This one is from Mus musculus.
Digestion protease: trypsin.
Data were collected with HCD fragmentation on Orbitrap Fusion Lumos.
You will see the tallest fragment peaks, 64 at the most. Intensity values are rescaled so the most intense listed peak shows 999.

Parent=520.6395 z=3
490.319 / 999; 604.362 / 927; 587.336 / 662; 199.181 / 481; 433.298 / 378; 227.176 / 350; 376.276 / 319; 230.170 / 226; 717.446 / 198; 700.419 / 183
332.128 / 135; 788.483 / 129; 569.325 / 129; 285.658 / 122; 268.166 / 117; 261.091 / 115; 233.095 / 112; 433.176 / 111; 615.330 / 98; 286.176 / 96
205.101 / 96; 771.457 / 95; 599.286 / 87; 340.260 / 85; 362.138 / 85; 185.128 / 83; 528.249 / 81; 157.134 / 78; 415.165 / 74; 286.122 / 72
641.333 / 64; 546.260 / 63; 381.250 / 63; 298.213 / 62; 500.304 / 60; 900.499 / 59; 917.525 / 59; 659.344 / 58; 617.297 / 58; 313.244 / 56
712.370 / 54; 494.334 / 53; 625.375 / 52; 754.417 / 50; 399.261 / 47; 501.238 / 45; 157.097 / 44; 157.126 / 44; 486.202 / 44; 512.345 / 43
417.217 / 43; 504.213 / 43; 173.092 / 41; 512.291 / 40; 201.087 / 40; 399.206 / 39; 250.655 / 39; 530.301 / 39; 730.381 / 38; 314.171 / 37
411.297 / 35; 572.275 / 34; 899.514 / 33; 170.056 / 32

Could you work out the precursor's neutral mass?
In daltons, 1558.897, from (m/z − 1.00728) × 3.

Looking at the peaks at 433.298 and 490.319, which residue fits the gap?
Difference 57.021, in line with glycine (G) (residue mass 57.021).

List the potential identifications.
LLLATMEALNGGK[+229.1629]
Reliability: 0.99

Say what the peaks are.
y_3 (490.319), y_4 (604.362), y_4-NH3 (587.336), a_2 (199.181), y_2 (433.298), b_2 (227.176), y_1 (376.276), cleaved tag (230.170), y_5 (717.446), y_5-NH3 (700.419), internal MEA (332.128), y_6 (788.483), internal LAT-H2O (268.166), internal ME (261.091), internal TM (233.095), internal ATME (433.176), internal LAT (286.176), internal TM-CO (205.101), y_6-NH3 (771.457), b_3 (340.260), internal TME (362.138), internal LA (185.128), internal LA-CO (157.134), internal LLA (298.213), y_7-NH3 (900.499), y_7 (917.525), b_5-H2O (494.334), b_6-H2O (625.375), b_7-H2O (754.417), internal LLAT (399.261), b_5 (512.345), internal LATM (417.217), internal AT (173.092), internal EA (201.087), internal EAL (314.171), b_4 (411.297), y_7-H2O (899.514)

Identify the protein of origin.
Aldehyde dehydrogenase 1A1 (Aldh1a1, P24549), residues 101 to 113.